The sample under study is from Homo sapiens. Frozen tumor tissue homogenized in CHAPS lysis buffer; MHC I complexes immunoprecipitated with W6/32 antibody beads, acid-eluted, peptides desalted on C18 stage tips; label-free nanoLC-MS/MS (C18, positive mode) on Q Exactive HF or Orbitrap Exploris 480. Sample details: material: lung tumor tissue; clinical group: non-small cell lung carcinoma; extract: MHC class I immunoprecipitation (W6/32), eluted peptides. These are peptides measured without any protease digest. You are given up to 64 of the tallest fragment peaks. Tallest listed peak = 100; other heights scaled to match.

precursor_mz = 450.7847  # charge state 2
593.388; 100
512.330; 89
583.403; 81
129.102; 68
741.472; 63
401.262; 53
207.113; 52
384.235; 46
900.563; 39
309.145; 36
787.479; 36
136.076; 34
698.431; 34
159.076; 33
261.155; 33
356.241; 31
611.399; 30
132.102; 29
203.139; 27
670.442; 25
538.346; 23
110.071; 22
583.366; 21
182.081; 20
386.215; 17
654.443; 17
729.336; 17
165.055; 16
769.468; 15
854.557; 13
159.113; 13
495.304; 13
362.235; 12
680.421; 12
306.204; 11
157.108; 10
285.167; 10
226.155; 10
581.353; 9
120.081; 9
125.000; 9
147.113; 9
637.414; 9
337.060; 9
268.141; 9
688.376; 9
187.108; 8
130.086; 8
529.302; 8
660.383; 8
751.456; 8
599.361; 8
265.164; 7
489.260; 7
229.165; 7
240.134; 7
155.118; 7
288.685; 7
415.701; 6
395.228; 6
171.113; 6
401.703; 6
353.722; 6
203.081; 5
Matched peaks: 132.102 y1 +L; 203.139 y2 +A; 285.167 b2 +RQ; 384.235 b3 +V; 512.330 b4 +K; 611.399 b5 +V; 306.204 b5(2+); 698.431 b6 +S; 769.468 b7 +A; 268.141 b2-NH3; 495.304 b4-NH3; 593.388 b5-H2O; 680.421 b6-H2O; 751.456 b7-H2O; 356.241 a3; 583.403 a5; 741.472 a7; 900.563 parent
Candidate sequences:
  RQVKVSAL (confidence 99%)
Modifications: none | Monoisotopic mass: 899.5553 Da | Precursor mass error: -0.4 ppm | Explained intensity: 46% | Bond coverage: 6 of 7 | Protein: Inactive tyrosine-protein kinase 7 (PTK7, Q13308) | Species: Homo sapiens | Neutral mass: 899.555 Da